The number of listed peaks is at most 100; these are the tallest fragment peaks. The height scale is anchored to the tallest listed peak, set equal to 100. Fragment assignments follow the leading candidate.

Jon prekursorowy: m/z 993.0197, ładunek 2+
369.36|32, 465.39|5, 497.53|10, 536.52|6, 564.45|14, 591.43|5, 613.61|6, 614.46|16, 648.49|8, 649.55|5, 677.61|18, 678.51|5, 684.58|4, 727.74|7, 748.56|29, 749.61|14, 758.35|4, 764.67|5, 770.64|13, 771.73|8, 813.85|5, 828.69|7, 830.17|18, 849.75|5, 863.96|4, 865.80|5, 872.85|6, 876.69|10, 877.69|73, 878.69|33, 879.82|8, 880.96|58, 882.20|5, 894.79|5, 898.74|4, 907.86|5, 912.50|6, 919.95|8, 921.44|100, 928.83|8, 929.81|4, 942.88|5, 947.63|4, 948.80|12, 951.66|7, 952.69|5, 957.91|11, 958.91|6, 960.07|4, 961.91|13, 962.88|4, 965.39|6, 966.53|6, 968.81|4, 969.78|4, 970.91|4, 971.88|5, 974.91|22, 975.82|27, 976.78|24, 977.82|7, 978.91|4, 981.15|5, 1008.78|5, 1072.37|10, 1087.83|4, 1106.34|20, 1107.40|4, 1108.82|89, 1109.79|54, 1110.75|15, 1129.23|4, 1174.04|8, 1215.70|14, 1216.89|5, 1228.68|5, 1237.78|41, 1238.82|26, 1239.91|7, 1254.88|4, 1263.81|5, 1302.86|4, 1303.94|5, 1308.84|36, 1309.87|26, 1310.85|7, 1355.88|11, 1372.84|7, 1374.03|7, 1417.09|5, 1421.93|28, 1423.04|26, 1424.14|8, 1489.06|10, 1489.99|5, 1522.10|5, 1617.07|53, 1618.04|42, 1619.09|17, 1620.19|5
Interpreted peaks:
y3 369.36
y4 497.53
y6 770.64
y7 898.74
y9 1108.82
y10 1237.78
y11 1308.84
y12 1421.93
y16++ 919.95
b4 465.39
b5 564.45
b6 677.61
b7 748.56
b8 877.69
b10 1087.83
b11 1215.70
b12 1302.86
b13 1489.06
b14 1617.07
a5 536.52
b6 M+1 678.51
b7 M+1 749.61
y6 M+1 771.73
b8 M+1 878.69
y9 M+1 1109.79
b11 M+1 1216.89
y10 M+1 1238.82
y11 M+1 1309.87
y12 M+1 1423.04
b13 M+1 1489.99
b14 M+1 1618.04
Peptide candidates:
* FAM(ox)VVIAEPLQSWQPPR, 0.99
Chemical formula: C92H141N23O24S
Monoisotopic mass: 1984.0241 Da
Mass error: +0.4 ppm
Intensity explained: 52%
Source protein: Plexin-B2 (PLXNB2, O15031)
Position in protein: 1014-1030
Residues whose order the peaks leave open: A2-V4, P9-L10, P15-R17

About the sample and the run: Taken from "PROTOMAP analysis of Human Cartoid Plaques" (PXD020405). The material is from Homo sapiens. Sample details: material: carotid atherosclerotic plaque tissue; clinical group: carotid atherosclerosis; method: SDS-PAGE in-gel tryptic digest, label-free LC-MS/MS; fraction: gel band 2. enzyme=trypsin. Fragmentation used: CID. Fragment tolerance: 0.5 m/z.